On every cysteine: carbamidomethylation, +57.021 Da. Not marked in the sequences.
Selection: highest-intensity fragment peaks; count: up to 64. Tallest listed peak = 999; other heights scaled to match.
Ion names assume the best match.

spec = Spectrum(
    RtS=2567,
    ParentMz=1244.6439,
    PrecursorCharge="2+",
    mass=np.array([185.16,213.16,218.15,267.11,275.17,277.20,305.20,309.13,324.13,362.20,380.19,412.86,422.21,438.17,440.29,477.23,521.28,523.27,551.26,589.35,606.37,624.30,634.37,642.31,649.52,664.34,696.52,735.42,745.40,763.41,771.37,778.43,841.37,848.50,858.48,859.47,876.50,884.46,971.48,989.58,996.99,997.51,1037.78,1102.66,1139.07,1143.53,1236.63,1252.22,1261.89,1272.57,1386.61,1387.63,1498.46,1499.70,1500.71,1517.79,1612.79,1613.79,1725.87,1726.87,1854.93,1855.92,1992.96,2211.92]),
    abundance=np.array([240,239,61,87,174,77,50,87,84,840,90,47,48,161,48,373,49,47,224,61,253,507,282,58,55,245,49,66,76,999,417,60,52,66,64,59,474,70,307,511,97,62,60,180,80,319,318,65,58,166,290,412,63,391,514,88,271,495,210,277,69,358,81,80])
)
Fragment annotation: 218.15 (y2 +AK), 275.17 (y3 +G), 362.20 (y4 +S), 477.23 (y5 +D), 624.30 (y6 +F), 771.37 (y7 +F), 884.46 (y8 +L), 971.48 (y9 +S), 1143.53 (y11 +GD), 1272.57 (y12 +E), 1386.61 (y13 +N), 1499.70 (y14 +L), 1612.79 (y15 +I), 1725.87 (y16 +I), 213.16 (b2 +VI), 440.29 (b4 +IN), 634.37 (b6 +GH), 763.41 (b7 +E), 876.50 (b8 +I), 989.58 (b9 +I), 1102.66 (b10 +L), 1517.79 (b14), 859.47 (b16^2 +SL), 745.40 (b7-18), 858.48 (b8-18), 185.16 (a2), 606.37 (a6), 735.42 (a7), 848.50 (a8), 267.11 (internal HE), 309.13 (internal NGH), 324.13 (internal GHE), 380.19 (internal HEI), 422.21 (internal INGH), 438.17 (internal NGHE), 1387.63 (y13+i), 1500.71 (y14+i), 1613.79 (y15+i), 1726.87 (y16+i)
Likeliest peptide: VIINGHEIILNEGDSLFFDSGAK
Confidence in the match: very high
Elemental formula: C112H174N28O36; Monoisotopic mass: 2487.2646 Da; Mass error: +3.5 ppm; Matched intensity: 81%; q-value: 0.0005; Protein's organism: Acetivibrio thermocellus; Measured neutral mass: 2487.273 Da

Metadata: The sample: organism: SEM1b microbial consortium (Ruminiclostridium thermocellum, Coprothermobacter proteolyticus, Methanothermobacter thermautotrophicus and others); material: cells from culture; medium: spruce cellulose medium; time: 13 h. Protease: trypsin. MS2 spectra: HCD, acquired on Q Exactive.